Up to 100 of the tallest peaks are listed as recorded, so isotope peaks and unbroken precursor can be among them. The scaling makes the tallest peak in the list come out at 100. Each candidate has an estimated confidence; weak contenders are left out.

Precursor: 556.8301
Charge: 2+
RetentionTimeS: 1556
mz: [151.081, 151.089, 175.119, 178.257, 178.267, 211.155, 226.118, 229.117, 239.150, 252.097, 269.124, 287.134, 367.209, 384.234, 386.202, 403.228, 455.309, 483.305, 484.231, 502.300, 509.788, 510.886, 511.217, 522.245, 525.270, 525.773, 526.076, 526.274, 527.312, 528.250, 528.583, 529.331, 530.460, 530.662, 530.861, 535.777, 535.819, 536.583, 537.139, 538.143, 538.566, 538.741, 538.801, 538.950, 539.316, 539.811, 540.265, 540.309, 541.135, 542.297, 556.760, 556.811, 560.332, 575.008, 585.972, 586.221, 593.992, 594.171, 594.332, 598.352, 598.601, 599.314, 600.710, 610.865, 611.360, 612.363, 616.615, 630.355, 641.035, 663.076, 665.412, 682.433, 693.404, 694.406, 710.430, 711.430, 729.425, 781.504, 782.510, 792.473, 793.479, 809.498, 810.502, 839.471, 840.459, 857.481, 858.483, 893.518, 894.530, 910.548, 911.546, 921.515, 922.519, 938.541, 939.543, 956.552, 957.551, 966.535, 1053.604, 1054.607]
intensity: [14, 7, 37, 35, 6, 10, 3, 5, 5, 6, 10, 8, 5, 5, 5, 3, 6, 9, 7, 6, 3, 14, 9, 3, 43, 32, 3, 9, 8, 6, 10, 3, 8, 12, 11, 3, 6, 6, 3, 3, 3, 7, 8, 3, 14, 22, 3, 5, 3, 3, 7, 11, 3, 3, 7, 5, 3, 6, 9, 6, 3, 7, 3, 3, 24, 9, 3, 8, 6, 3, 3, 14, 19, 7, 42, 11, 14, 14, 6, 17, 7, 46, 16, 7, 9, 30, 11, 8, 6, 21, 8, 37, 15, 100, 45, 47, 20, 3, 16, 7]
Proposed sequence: RVQVQVVER (confidence 99%)
Chemical formula: C47H85N17O14
Mass error: -0.5 ppm
Species: Homo sapiens
Residues the ladder does not order: none
Peak assignments:
- y1, 175.12
- internal VE, 229.12
- b2-NH3, 239.15
- y2-NH3, 287.13
- b3-NH3, 367.21
- b3, 384.23
- y3-NH3, 386.20
- y3, 403.23
- a4, 455.31
- b4, 483.31
- y4, 502.30
- b5-NH3, 594.33
- b5, 611.36
- b5 isotope, 612.36
- y5, 630.36
- a6, 682.43
- b6-NH3, 693.40
- b6-NH3 isotope, 694.41
- b6, 710.43
- b6 isotope, 711.43
- y6, 729.43
- a7, 781.50
- a7 isotope, 782.51
- b7-NH3, 792.47
- b7-NH3 isotope, 793.48
- b7, 809.50
- b7 isotope, 810.50
- y7-H2O, 839.47
- y7-NH3, 840.46
- y7, 857.48
- y7 isotope, 858.48
- a8, 910.55
- a8 isotope, 911.55
- b8-NH3, 921.52
- b8-NH3 isotope, 922.52
- b8, 938.54
- b8 isotope, 939.54
- y8, 956.55
- y8 isotope, 957.55

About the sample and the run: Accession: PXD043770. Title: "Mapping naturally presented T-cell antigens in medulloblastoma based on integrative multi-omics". The material is from Homo sapiens. Recorded for this sample: material: brain tumor tissue; clinical group: medulloblastoma; extract: HLA class I immunoprecipitation (W6/32). Proteolytic digestion was not part of the sample preparation. Instrument = Orbitrap Fusion Lumos; fragmentation = CID.